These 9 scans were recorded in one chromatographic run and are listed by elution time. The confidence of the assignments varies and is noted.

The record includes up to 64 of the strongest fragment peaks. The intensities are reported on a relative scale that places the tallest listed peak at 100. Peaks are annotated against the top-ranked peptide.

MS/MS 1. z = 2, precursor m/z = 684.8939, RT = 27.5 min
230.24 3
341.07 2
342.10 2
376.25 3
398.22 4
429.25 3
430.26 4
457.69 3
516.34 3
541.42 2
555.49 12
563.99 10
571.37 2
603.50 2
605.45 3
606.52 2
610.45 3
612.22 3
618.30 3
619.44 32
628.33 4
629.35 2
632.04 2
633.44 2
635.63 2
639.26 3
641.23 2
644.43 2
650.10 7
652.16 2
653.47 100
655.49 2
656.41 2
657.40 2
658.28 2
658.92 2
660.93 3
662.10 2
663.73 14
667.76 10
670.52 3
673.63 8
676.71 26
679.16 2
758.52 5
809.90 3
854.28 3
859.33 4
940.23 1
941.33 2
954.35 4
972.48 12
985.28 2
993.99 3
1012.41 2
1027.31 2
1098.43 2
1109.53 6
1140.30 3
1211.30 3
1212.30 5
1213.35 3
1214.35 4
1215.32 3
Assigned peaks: 655.49 -> y6+; 429.25 -> b3+; 516.34 -> b4+; 676.71 -> parent-NH3++
Peptide: [TMT6plex]-GAASPTQAALPR
Match confidence: 60%
Runners-up: another sequence or form, probability 40%

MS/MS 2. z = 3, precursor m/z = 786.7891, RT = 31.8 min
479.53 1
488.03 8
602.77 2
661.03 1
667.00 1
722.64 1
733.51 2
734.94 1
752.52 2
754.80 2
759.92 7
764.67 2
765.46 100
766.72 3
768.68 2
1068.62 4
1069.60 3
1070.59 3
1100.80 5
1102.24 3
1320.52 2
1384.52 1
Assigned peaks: none
Peptide: [TMT6plex]-K[TMT6plex]YM[Oxidation]EENDQLK[TMT6plex]K[TMT6plex]
Match confidence: 90%
Runners-up: none in contention
Modifications: a TMT 6/10/11-plex tag on the N-terminus, a TMT 6/10/11-plex tag on K1, oxidation on M3, a TMT 6/10/11-plex tag on K10 and a TMT 6/10/11-plex tag on K11
Calculated mass: 2357.3436 Da
Intensity explained: 0%
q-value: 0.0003

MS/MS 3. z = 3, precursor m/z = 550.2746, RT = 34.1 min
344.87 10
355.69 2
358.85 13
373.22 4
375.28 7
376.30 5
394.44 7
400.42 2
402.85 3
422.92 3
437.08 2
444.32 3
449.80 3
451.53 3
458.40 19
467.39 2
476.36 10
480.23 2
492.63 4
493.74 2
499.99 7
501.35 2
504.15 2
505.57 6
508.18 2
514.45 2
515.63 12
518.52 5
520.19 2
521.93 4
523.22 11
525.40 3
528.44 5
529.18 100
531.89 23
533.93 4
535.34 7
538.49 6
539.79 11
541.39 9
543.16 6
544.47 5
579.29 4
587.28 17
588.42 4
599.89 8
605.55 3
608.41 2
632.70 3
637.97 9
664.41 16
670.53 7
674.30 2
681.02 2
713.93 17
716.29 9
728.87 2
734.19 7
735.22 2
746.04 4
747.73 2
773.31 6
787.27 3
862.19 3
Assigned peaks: 375.28 -> y3+; 587.28 -> y5+; 579.29 -> b2+; 716.29 -> b3+; 787.27 -> b4+; 531.89 -> b6++; 637.97 -> b8++; 358.85 -> b3++ or y6-H2O++; 458.40 -> b5++ or y8-H2O++; 523.22 -> b6-NH3++ or b6-H2O++; 588.42 -> y5+ isotope
Peptide: [TMT6plex]-WYHAQM[Oxidation]PDSLR
Match confidence: 99%
Runners-up: none in contention
Modifications: a TMT 6/10/11-plex tag on the N-terminus and oxidation on M6
Calculated mass: 1647.8031 Da
Intensity explained: 25%
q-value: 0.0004

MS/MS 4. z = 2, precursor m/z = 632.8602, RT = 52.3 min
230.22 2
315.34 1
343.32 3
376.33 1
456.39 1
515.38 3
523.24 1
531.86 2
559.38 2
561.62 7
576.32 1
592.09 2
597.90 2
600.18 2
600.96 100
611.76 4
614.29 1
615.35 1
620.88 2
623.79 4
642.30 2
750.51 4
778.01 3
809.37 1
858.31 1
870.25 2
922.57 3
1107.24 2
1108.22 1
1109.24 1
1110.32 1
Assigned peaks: 922.57 -> y8+; 343.32 -> b1+; 623.79 -> parent-H2O++
Peptide: [TMT6plex]-ILGETSLM[Oxidation]R
Match confidence: 90%
Runners-up: none in contention
Modifications: a TMT 6/10/11-plex tag on the N-terminus and oxidation on M8
Calculated mass: 1263.7060 Da
Intensity explained: 6%
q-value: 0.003

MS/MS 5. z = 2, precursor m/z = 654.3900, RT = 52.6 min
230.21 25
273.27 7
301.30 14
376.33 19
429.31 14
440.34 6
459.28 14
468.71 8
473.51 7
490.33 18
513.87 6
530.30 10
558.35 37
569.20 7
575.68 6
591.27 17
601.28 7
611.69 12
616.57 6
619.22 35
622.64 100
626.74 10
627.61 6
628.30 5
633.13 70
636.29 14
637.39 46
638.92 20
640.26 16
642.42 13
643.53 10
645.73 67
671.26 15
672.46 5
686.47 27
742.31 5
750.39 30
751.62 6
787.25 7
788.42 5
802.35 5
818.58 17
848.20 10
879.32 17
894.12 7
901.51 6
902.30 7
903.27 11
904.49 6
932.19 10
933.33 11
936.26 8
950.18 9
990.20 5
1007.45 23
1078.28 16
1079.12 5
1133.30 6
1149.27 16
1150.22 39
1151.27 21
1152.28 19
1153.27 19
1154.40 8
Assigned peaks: 376.33 -> y1+; 490.33 -> y2+; 637.39 -> y3+; 750.39 -> y4+; 879.32 -> y5+; 440.34 -> y5++; 1007.45 -> y6+; 301.30 -> b1+; 429.31 -> b2+; 558.35 -> b3+; 671.26 -> b4+; 818.58 -> b5+; 619.22 -> y3-H2O+; 273.27 -> a1+; 530.30 -> a3+; 645.73 -> parent-H2O++; 672.46 -> b4+ isotope
Peptide: [TMT6plex]-AQEIFNK[TMT6plex]
Match confidence: 99%
Runners-up: none in contention
Modifications: a TMT 6/10/11-plex tag on the N-terminus and a TMT 6/10/11-plex tag on K7
Calculated mass: 1306.7651 Da
Intensity explained: 36%
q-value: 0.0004

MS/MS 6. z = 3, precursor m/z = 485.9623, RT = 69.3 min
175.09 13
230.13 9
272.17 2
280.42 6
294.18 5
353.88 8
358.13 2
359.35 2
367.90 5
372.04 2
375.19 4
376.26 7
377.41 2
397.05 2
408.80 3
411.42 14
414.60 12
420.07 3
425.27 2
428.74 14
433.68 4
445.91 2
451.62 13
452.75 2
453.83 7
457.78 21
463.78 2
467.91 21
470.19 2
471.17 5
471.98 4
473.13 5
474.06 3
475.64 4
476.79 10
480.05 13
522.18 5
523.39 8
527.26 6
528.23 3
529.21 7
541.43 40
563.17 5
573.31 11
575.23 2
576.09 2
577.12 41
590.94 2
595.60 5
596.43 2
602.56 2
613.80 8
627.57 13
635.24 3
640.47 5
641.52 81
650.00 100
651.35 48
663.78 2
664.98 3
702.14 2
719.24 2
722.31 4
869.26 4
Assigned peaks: 175.09 -> y1+; 375.19 -> y3+; 522.18 -> y4+; 635.24 -> y5+; 722.31 -> y6+; 411.42 -> b3++; 467.91 -> b4++; 541.43 -> b5++; 577.12 -> b6++; 641.52 -> b7++; 480.05 -> parent-H2O+++
Peptide: [TMT6plex]-K[TMT6plex]FSLFAER
Match confidence: 99%
Runners-up: none in contention
Modifications: a TMT 6/10/11-plex tag on the N-terminus and a TMT 6/10/11-plex tag on K1
Calculated mass: 1454.8651 Da
Intensity explained: 37%
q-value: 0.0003

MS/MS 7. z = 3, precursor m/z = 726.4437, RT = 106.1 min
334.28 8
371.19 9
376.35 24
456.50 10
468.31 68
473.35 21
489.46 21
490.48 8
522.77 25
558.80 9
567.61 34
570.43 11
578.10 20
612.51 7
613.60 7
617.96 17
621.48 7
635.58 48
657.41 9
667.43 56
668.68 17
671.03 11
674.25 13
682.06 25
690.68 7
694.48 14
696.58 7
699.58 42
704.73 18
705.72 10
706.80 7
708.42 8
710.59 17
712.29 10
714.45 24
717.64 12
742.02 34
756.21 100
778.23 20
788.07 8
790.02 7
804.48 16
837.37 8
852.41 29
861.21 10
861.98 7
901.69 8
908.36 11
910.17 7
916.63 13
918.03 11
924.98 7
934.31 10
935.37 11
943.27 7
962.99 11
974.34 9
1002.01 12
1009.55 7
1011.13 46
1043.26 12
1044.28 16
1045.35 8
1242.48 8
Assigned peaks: 376.35 -> y1+; 473.35 -> y2+; 570.43 -> y3+; 667.43 -> y4+; 334.28 -> y4++; 837.37 -> y6+; 918.03 -> y13++; 612.51 -> y13+++; 578.10 -> b6++; 635.58 -> b7++; 671.03 -> b8++; 699.58 -> b9++; 756.21 -> b10++; 901.69 -> b13++
Peptide: [TMT6plex]-LLPEK[TMT6plex]DDAGLPPPK[TMT6plex]
Match confidence: 99%
Runners-up: none in contention
Modifications: a TMT 6/10/11-plex tag on the N-terminus, a TMT 6/10/11-plex tag on K5 and a TMT 6/10/11-plex tag on K14
Calculated mass: 2176.3076 Da
Intensity explained: 34%
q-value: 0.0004

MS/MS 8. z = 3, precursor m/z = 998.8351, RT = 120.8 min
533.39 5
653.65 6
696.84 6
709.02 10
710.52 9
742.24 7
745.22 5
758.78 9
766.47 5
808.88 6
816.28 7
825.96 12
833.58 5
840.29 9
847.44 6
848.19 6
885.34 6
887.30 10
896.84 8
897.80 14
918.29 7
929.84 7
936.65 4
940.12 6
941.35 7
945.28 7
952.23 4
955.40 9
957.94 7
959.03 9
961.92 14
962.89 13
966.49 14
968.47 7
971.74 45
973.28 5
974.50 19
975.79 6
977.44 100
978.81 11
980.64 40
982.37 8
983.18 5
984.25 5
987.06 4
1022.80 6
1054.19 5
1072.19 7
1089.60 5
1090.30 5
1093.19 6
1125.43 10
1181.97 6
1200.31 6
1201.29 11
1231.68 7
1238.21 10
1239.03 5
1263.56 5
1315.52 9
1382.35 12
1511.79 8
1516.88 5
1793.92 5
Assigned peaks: 745.22 -> y7+; 816.28 -> y8+; 887.30 -> y9+; 1201.29 -> y12+; 1315.52 -> y13+; 1511.79 -> y15+; 742.24 -> b10++; 840.29 -> b12++; 1793.92 -> b13+; 897.80 -> b13++; 961.92 -> b14++; 1125.43 -> b18++; 1181.97 -> b19++; 1231.68 -> b20++; 1382.35 -> b23++; 941.35 -> y10-NH3+
Peptide: [TMT6plex]-TVRPFSM[Oxidation]VC[Carbamidomethyl]C[Carbamidomethyl]PVNENAAALVVSDGR
Match confidence: 90%
Runners-up: none in contention
Modifications: a TMT 6/10/11-plex tag on the N-terminus, oxidation on M7, carbamidomethylation on C9 and carbamidomethylation on C10
Calculated mass: 2993.4724 Da
Intensity explained: 21%
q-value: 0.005

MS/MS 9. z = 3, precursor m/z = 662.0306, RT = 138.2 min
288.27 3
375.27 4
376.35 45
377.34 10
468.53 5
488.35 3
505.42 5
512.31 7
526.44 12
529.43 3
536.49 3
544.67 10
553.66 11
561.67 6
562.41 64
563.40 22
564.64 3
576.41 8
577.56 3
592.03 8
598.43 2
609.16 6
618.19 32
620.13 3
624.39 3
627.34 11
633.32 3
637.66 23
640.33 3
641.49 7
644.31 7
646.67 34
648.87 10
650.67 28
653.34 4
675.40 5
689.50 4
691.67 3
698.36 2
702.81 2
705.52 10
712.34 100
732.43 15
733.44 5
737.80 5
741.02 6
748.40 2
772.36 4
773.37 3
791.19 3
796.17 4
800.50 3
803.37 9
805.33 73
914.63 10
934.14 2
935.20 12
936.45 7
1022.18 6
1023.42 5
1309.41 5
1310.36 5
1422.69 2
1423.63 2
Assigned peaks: 376.35 -> y1+; 562.41 -> y2+; 675.40 -> y3+; 732.43 -> y4+; 529.43 -> b3+; 772.36 -> b5+; 1422.69 -> b11+; 712.34 -> b11++; 805.33 -> b12++; 640.33 -> b4-NH3+; 618.19 -> b9-H2O++; 646.67 -> b10-H2O++; 377.34 -> y1+ isotope; 563.40 -> y2+ isotope; 733.44 -> y4+ isotope; 773.37 -> b5+ isotope; 1423.63 -> b11+ isotope
Peptide: [TMT6plex]-LSVQDYSTEGLWK[TMT6plex]
Match confidence: 99%
Runners-up: none in contention
Modifications: a TMT 6/10/11-plex tag on the N-terminus and a TMT 6/10/11-plex tag on K13
Calculated mass: 1983.0719 Da
Intensity explained: 58%
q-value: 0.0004

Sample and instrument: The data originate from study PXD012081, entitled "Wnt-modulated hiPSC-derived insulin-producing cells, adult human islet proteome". The sample was prepared from Homo sapiens. Experimental condition: run type: fraction series; material: hiPSC-derived pancreatic endocrine cells and adult pancreatic islets (mixed in TMT pool); extract: basic pH reversed-phase peptide fraction. Peptides were generated by digestion with trypsin. Instrument used: Orbitrap Fusion. Fragmentation used: CID. Expect fragment mass errors of up to 0.5 m/z.